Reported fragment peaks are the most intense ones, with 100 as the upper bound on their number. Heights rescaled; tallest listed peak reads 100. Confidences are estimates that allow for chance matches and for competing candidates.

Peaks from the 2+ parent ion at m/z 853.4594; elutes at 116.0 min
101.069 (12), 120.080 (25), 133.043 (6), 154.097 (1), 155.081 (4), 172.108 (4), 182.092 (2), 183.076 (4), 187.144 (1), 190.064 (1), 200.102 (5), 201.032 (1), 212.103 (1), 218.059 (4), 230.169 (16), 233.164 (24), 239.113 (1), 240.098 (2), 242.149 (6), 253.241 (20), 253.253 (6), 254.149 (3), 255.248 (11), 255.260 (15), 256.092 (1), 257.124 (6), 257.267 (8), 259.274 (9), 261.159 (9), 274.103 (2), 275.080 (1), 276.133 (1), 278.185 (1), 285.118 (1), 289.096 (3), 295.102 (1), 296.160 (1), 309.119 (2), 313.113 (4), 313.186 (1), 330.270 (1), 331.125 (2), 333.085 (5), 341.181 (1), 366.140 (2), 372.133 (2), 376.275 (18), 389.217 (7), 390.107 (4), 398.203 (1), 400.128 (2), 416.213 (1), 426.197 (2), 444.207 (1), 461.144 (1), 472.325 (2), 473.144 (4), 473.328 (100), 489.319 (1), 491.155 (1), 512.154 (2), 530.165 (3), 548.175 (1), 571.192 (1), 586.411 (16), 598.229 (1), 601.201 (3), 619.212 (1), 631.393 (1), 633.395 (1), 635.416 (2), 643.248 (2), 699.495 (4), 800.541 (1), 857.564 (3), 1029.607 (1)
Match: FLQAGC(cam)GDGTIIPK(tmt)
ID confidence: almost certain, 99%
Mods: carbamidomethylation on C6 and a TMT 6/10/11-plex tag on K14
Elemental formula: C73[13C]4H125N18[15N]O22S
Precursor error: -1.7 ppm
Explained intensity: 67%
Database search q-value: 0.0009
Observed mass: 1704.904 Da
Stretches of unproven order: F1-L2, A4-C6, G7-D8
Fragment assignments: Imm-Q (101.069), Imm-F (120.080), Imm-C(cam) (133.043), QA-CO internal (172.108), GC(cam)-CO internal (190.064), QA internal (200.102), GC(cam) internal (218.059), tag ion (230.169), a2 (233.164), LQ internal (242.149), DGT-H2O internal (256.092), QAG internal (257.124), b2 (261.159), DGT internal (274.103), GC(cam)G internal (275.080), AGC(cam) internal (289.096), LQA internal (313.186), GDGT internal (331.125), C(cam)GD internal (333.085), y1 (376.275), b3 (389.217), GC(cam)GD internal (390.107), y2 (473.328), y3 (586.411), y4 (699.495), y5 (800.541), y6 (857.564), y8 (1029.607)

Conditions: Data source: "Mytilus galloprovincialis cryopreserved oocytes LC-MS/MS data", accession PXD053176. Species of origin: Mytilus galloprovincialis. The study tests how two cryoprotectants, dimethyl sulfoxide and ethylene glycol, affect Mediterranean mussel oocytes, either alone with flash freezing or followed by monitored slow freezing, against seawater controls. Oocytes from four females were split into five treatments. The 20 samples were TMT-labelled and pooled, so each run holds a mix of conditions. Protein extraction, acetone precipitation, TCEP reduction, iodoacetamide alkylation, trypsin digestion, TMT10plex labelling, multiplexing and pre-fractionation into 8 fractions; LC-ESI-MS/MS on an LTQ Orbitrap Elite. The sample: material: oocytes; multiplexed conditions: seawater control, DMSO 1.5 M, ethylene glycol 1.5 M, each cryoprotectant with flash freezing or monitored slow freezing; fraction: 5. Cleaved with trypsin. Note that the instrument was LTQ Orbitrap Elite.